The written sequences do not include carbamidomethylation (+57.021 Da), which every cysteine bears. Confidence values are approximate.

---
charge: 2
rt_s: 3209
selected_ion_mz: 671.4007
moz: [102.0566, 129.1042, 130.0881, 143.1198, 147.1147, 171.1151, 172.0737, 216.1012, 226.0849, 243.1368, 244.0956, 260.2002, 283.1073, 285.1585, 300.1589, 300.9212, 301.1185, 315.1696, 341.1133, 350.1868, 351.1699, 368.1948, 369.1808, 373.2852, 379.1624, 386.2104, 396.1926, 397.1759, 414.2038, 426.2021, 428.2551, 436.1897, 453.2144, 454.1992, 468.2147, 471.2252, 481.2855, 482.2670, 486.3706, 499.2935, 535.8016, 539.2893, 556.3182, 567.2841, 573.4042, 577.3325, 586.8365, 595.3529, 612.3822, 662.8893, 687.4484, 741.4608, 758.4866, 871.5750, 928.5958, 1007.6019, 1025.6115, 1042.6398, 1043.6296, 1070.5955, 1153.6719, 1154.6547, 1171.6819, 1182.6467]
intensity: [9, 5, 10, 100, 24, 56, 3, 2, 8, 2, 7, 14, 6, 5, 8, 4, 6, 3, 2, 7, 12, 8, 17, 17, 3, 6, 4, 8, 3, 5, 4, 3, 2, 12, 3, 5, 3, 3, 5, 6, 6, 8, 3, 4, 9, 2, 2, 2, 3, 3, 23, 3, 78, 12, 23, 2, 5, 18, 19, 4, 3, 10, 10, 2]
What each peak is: 147.11 (y1); 260.20 (y2); 373.29 (y3); 486.37 (y4); 573.40 (y5); 687.45 (y6); 758.49 (y7); 871.58 (y8); 928.60 (y9); 1042.64 (y10); 1171.68 (y11); 171.12 (b2); 300.16 (b3); 414.20 (b4); 471.23 (b5); 129.10 (y1-18); 130.09 (y1-17); 741.46 (y7-17); 1025.61 (y10-17); 1153.67 (y11-18); 1154.65 (y11-17); 396.19 (b4-18); 397.18 (b4-17); 453.21 (b5-18); 454.20 (b5-17); 567.28 (b6-17); 143.12 (a2); 386.21 (a4); 662.89 (p-17(2+)); 172.07 (int. NG); 216.10 (int. EN-28); 226.08 (int. EN-18); 243.14 (int. IE); 244.10 (int. EN); 283.11 (int. ENG-18); 285.16 (int. NGI); 301.12 (int. ENG); 315.17 (int. NSI); 428.26 (int. NSIL); 102.06 (immonium E)
Putative IDs:
1. GIENGIANSILIK (99%)
Modified residues: none | Chemical formula: C59H104N16O19 | Precursor mass error: +15.3 ppm | Bond coverage: 11 of 12 | Protein match: Enolase (eno, A0A2R7ZY60) | Position in protein: 327-339 | Organism: Carnobacterium divergens | Observed mass: 1340.787 Da | Residues the ladder does not order: G1-I2

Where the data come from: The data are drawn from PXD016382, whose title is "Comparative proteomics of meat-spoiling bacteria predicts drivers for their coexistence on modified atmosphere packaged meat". Conditions of this sample: material: bacterial cells; medium: meat simulation medium; time: exponential growth phase. Enzyme used for proteolysis: trypsin. Fragmentation: HCD; instrument: Q Exactive HF-X.